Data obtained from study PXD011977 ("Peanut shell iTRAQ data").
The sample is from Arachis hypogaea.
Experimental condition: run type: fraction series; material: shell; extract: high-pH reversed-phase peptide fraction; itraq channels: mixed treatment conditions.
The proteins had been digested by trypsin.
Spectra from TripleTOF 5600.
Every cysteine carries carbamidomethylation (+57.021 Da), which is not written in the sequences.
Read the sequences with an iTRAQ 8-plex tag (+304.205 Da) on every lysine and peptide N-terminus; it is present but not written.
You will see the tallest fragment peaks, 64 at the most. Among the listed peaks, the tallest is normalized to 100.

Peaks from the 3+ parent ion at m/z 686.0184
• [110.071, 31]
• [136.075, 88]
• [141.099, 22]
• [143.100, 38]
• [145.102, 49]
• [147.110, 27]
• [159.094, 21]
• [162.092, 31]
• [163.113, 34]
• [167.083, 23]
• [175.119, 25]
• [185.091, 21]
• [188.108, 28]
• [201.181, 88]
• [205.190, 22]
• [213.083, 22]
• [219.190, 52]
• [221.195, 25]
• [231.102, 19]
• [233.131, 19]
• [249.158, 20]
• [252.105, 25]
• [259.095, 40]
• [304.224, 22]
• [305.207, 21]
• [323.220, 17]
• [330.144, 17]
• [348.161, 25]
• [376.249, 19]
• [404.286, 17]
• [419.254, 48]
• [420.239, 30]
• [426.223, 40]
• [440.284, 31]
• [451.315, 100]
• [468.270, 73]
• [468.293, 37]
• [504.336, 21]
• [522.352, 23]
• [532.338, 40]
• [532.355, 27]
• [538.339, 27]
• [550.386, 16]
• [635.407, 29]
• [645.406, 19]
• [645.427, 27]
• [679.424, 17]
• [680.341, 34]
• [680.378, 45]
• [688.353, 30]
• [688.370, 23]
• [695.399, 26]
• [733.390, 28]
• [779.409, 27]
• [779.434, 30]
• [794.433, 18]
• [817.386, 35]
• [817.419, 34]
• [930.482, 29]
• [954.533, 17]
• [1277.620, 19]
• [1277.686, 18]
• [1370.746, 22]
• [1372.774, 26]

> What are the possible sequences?
YPDVPSYLEYVHNR
Est. probability: 0.99
Close rivals: none in contention

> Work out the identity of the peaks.
110.071 is immonium H, 136.075 is immonium Y, 175.119 is y1, 426.223 is y3, 440.284 is a1, 468.270 is b1, 680.341 is precursor-NH3+++, 688.353 is y5, 779.434 is b4, 817.386 is y6, 930.482 is y7, 1277.620 is y10

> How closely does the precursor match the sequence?
Since the calculated m/z is 686.0196, the error works out to -1.7 ppm.